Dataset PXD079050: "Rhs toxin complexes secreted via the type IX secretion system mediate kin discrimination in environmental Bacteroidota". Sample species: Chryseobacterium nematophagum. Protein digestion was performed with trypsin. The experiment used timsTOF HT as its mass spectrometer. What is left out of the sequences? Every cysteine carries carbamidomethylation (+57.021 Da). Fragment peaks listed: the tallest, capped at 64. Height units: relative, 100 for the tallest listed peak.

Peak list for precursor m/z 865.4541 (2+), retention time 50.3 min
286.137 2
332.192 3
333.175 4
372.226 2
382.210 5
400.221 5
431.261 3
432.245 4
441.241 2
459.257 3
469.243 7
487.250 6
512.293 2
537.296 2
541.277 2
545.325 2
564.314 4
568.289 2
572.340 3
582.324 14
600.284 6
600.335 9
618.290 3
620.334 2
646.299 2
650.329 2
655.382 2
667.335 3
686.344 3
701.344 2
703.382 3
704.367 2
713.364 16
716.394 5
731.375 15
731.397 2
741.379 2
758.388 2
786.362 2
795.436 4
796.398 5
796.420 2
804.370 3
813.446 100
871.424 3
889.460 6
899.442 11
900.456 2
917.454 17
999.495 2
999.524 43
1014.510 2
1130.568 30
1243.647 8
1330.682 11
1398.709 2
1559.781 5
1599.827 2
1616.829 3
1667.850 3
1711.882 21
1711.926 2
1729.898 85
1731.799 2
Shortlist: {"LGTGASLMWPGNIVQ[Deamidated]GK": 0.40, "LGTGASLMWPGN[Deamidated]IVQGK": 0.40, "anything else": 0.20}
Precursor neutral mass: 1728.894 Da
Peak labels, assuming the first: 286.14 is int(VQ[Deamidated]G), 333.18 is y3, 372.23 is a5, 382.21 is b5-18, 400.22 is b5, 432.25 is y4, 459.26 is a6, 469.24 is b6-18, 487.25 is b6, 545.33 is y5, 572.34 is a7, 582.32 is b7-18, 600.34 is b7, 703.38 is a8, 713.36 is b8-18, 716.39 is y7, 731.38 is b8, 796.42 is y8-17, 813.45 is y8, 889.46 is a9, 899.44 is b9-18, 917.45 is b9, 999.52 is y9, 1014.51 is b10, 1130.57 is y10, 1243.65 is y11, 1330.68 is y12, 1559.78 is y15, 1729.90 is precursor